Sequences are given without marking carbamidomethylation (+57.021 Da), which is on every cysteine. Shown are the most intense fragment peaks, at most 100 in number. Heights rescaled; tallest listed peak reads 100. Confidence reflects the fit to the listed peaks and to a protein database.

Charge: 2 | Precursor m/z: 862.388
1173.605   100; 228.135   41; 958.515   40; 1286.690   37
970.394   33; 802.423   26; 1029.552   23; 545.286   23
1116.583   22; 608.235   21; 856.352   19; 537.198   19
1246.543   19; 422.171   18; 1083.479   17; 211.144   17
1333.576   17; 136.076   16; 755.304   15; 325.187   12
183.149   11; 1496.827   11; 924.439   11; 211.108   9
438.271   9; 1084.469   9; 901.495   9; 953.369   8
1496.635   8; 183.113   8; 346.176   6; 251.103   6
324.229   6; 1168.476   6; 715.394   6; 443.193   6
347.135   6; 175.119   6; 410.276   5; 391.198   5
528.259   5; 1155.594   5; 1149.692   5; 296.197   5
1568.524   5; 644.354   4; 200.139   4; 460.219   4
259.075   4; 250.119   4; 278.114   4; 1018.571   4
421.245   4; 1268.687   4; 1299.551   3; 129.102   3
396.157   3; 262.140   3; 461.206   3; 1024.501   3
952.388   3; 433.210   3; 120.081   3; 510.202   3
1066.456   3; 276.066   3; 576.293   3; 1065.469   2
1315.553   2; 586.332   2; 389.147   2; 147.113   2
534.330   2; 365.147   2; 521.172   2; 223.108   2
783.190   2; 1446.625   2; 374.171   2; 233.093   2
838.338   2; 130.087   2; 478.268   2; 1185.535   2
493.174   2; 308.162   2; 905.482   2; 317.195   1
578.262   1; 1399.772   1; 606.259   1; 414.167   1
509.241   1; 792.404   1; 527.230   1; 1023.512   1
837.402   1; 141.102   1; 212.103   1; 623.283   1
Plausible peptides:
  LNYSYLNTFADCDK | 0.99
Elemental formula: C76H110N18O26S
Theoretical neutral mass: 1722.7559 Da
Bond coverage: 12 of 13
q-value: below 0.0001
Protein match: V-type ATP synthase subunit D (atpD, A0A0B7GTZ9)
Residues: 115-128
Neutral mass: 1722.761 Da
Peak labels:
* 120.08 = immonium F
* 129.10 = y1-H2O
* 130.09 = y1-NH3
* 136.08 = immonium Y
* 147.11 = y1
* 200.14 = a2
* 211.11 = b2-NH3
* 228.14 = b2
* 262.14 = y2
* 347.14 = int(NYS-H2O)
* 365.15 = int(NYS)
* 374.17 = b3-NH3
* 391.20 = b3
* 396.16 = int(YSY-H2O)
* 414.17 = int(YSY)
* 422.17 = y3
* 460.22 = b4-H2O
* 461.21 = b4-NH3
* 537.20 = y4
* 608.24 = y5
* 623.28 = b5-H2O
* 755.30 = y6
* 838.34 = y7-H2O
* 856.35 = y7
* 952.39 = y8-H2O
* 953.37 = y8-NH3
* 970.39 = y8
* 1065.47 = y9-H2O
* 1066.46 = y9-NH3
* 1083.48 = y9
* 1246.54 = y10
* 1315.55 = y11-H2O
* 1333.58 = y11
* 1496.64 = y12
Probably mixed in: INPLIGSAGVSAVPMAAR (2+), giving y1 175.12, y3 317.20, b3 325.19, b4 438.27, y5 545.29, y6 644.35, y7 715.39, y8 802.42, y9 901.50, y10 958.52, y11 1029.55, y12 1116.58, y13 1173.61, y14 1286.69, y15 1399.77, y16 1496.83

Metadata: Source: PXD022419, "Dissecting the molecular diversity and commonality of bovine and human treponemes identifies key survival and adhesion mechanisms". Conditions of this sample: organism: Treponema phagedenis; material: cell pellet. Proteins were proteolysed with trypsin. The mass spectrometer used for acquisition was Q Exactive.